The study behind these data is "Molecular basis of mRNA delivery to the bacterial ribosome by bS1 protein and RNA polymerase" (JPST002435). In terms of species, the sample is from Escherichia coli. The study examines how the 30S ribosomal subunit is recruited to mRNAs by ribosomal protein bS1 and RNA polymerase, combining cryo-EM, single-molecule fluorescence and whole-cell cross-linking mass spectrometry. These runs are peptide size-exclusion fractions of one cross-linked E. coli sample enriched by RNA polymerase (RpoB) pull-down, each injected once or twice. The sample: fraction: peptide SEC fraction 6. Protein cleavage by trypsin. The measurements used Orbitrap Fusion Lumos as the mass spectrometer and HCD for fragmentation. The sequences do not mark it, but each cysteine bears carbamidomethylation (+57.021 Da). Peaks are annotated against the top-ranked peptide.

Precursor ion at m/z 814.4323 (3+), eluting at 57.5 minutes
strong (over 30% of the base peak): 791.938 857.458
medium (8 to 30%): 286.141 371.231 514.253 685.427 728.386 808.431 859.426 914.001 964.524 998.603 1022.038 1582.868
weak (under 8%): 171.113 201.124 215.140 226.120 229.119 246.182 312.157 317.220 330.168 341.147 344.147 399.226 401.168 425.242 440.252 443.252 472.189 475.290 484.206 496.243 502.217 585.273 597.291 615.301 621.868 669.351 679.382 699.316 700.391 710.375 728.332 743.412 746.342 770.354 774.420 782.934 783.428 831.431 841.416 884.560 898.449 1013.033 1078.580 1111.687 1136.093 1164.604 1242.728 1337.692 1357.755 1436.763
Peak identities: 171.113 [b2] | 201.124 [int. IS] | 215.140 [int. TL] | 226.120 [int. PQ] | 229.119 [int. DL] | 246.182 [y2] | 286.141 [b3] | 312.157 [int. LDT-18] | 317.220 [y3] | 330.168 [int. LDT] | 341.147 [int. PQD] | 344.147 [int. DLD] | 371.231 [y4-17] | 399.226 [b4] | 401.168 [int. GDLD] | 440.252 [int. PISAA] | 443.252 [int. LDTL] | 472.189 [int. MPQD] | 475.290 [y5] | 496.243 [b5-18] | 514.253 [b5] | 585.273 [int. PQDMI] | 597.291 [b6-18] | 615.301 [b6] | 621.868 [y12^2] | 679.382 [y13^2] | 685.427 [y7] | 699.316 [int. PQDMIN] | 700.391 [a7] | 710.375 [b7-18] | 728.386 [b7] | 743.412 [y14^2] | 782.934 [y15-18^2] | 783.428 [y15-17^2] | 791.938 [y15^2] | 808.431 [precursor-18^3] | 831.431 [a8] | 841.416 [b8-18] | 857.458 [y16^2] | 859.426 [b8] | 884.560 [y9] | 914.001 [y17^2] | 964.524 [y18^2] | 998.603 [y10] | 1013.033 [y19-18^2] | 1022.038 [y19^2] | 1078.580 [y20^2] | 1111.687 [y11] | 1136.093 [y21^2] | 1164.604 [y22^2] | 1242.728 [y12] | 1357.755 [y13] | 1582.868 [y15]
ID: LGDLDTLMPQDMINAKPISAAVK
Confidence: confident, 99%
Modified residues: none | Calculated monoisotopic mass: 2440.2706 Da | Error: +1.8 ppm | Bond coverage: 18 of 22 | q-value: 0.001 | Protein match: DNA-directed RNA polymerase subunit beta (rpoB, P0A8V4) | Position in protein: 481-503 | Protein's organism: Escherichia coli | Precursor neutral mass: 2440.275 Da